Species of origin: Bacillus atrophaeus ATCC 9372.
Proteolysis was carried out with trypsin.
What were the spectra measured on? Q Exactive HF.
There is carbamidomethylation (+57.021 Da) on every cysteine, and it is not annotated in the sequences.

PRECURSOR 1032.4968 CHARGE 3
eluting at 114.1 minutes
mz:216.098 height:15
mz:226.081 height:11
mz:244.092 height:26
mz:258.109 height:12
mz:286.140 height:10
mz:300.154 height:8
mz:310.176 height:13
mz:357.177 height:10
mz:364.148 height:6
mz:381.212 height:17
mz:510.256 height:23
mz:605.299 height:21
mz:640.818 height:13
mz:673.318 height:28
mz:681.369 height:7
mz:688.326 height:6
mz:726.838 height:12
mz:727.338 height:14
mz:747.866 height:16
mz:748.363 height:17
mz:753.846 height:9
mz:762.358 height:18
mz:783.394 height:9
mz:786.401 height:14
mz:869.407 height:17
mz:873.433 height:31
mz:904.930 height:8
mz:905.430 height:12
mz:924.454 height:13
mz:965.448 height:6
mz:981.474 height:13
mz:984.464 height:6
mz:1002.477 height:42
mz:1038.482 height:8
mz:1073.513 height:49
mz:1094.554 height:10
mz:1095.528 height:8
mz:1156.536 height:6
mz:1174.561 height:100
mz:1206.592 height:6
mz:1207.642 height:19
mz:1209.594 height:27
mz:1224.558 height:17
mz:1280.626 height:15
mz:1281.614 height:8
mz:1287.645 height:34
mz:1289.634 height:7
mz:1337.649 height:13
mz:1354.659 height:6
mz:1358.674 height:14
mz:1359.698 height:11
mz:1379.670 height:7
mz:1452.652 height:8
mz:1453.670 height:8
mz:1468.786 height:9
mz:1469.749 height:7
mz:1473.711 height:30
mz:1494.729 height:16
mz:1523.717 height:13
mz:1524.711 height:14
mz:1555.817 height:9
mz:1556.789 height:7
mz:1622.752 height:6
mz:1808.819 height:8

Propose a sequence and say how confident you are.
{"NEPYALHVNGEIDAVDAITAESLYEAYK": "99%"}

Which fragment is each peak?
310.176 → y2
381.212 → y3
510.256 → y4
673.318 → y5
786.401 → y6
873.433 → y7
1002.477 → y8
1073.513 → y9
1174.561 → y10
1287.645 → y11
1358.674 → y12
1473.711 → y13
244.092 → b2
688.326 → b6
924.454 → b8
1095.528 → b10
1224.558 → b11
1337.649 → b12
1452.652 → b13
726.838 → b13^2
1523.717 → b14
762.358 → b14^2
869.407 → b16^2
1808.819 → b17
904.930 → b17^2
984.464 → y8-18
1156.536 → y10-18
226.081 → b2-18
753.846 → b14-17^2
216.098 → a2
286.140 → internal DAV
300.154 → internal GEI
357.177 → internal AVDA
364.148 → internal YEA
681.369 → internal PYALHV
727.338 → b13^2 13C
905.430 → b17^2 13C
1524.711 → b14 13C

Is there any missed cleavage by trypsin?
No missed sites.

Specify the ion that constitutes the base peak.
The peak at m/z 1174.561 is y10: the last 10 residues (TAESLYEAYK), charge 1+.

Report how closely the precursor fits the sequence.
Compared with the calculated m/z (1032.4997), the error amounts to -2.8 ppm.